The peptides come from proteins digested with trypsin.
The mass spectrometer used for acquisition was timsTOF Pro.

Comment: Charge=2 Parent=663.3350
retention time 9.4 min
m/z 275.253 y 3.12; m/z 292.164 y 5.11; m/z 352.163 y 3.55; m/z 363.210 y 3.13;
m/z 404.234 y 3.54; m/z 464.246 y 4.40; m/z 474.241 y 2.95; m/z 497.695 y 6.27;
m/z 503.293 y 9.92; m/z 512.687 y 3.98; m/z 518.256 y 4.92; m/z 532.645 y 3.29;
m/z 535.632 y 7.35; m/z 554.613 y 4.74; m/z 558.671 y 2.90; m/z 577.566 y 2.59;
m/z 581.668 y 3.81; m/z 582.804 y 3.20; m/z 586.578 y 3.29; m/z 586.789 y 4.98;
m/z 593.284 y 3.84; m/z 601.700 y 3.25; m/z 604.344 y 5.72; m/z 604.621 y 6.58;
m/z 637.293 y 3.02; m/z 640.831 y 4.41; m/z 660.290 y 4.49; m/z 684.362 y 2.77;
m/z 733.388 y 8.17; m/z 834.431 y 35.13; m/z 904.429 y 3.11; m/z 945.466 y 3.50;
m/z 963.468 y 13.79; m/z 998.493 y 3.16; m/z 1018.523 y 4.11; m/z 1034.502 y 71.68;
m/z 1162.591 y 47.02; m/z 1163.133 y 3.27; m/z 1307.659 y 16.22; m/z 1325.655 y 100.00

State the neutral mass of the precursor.
Evaluating 2 × (m/z − 1.00728) gives 1324.655 Da.

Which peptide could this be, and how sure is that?
YKAETETVQTR, 0.99

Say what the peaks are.
y4: 503.293
y5: 604.344
y6: 733.388
y7: 834.431
y8: 963.468
y9: 1034.502
y10: 1162.591
b2: 292.164
b5: 593.284
y8-H2O: 945.466
b4-H2O: 474.241
b8-H2O: 904.429
precursor: 1325.655